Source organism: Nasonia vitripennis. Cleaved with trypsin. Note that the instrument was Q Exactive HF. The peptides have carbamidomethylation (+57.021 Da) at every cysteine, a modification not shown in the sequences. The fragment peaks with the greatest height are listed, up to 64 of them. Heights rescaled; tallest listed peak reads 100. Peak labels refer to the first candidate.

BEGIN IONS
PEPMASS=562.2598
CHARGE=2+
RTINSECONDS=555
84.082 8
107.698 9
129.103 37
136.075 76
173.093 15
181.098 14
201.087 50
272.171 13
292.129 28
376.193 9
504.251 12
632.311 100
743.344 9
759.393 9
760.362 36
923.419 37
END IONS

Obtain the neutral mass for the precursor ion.
Applying (m/z − 1.00728) × 2 yields 1122.505 Da.

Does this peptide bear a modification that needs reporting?
Negative.

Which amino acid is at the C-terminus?
Arginine, i.e. R.

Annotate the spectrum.
136.075 -> imm(Y), 173.093 -> a2, 201.087 -> b2, 292.129 -> YQ internal, 376.193 -> y3, 504.251 -> y4, 632.311 -> y6, 743.344 -> y7-NH3, 760.362 -> y7

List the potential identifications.
AEYQGAQSNR (prob. 0.99)

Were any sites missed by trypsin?
Zero missed sites.

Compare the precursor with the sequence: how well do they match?
Referenced to the computed m/z of 562.2600, the error is -0.3 ppm.

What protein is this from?
Uncharacterized protein (100119759, A0A7M7GAT4), residues 26 to 35.